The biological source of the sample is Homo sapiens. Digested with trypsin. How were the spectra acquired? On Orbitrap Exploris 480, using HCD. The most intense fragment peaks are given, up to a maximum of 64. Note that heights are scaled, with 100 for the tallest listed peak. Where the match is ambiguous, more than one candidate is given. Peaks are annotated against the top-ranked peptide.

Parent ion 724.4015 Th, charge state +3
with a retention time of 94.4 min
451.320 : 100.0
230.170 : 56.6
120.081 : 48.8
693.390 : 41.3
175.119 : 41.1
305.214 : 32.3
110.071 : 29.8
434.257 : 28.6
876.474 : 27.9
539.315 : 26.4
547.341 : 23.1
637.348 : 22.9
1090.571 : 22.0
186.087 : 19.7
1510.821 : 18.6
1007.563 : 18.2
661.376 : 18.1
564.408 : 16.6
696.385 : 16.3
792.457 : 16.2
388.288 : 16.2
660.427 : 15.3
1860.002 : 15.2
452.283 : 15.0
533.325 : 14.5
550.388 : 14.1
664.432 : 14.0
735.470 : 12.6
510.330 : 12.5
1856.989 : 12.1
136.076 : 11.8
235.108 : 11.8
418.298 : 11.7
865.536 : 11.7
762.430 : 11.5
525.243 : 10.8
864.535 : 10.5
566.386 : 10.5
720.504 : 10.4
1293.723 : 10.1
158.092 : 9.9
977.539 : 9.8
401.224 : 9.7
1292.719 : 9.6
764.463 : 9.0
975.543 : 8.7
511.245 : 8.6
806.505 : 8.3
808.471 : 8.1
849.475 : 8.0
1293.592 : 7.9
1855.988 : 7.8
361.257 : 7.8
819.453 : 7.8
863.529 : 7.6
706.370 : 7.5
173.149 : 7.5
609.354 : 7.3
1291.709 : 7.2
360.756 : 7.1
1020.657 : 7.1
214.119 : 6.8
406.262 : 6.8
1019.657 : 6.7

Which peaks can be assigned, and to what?
120.081 imm(F); 214.119 int. GGV; 305.214 tag ion; 418.298 b(1); 451.320 y(1); 533.325 b(2); 550.388 y(2); 664.432 y(3); 696.385 y(11)-18(2+); 735.470 y(4); 762.430 b(4); 806.505 y(5); 819.453 b(5); 876.474 b(6); 975.543 b(7); 1090.571 b(8); 1510.821 y(12)

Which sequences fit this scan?
[TMTpro]-LDQTGGVDFQAANVK[TMTpro]
Probability: 0.99

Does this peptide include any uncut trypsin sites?
Missed cleavages: none.

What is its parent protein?
Titin (TTN, Q8WZ42), residues 13097 to 13111.

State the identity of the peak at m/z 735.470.
m/z 735.470, ion y(4), the last 4 residues (ANVK), charge 1+.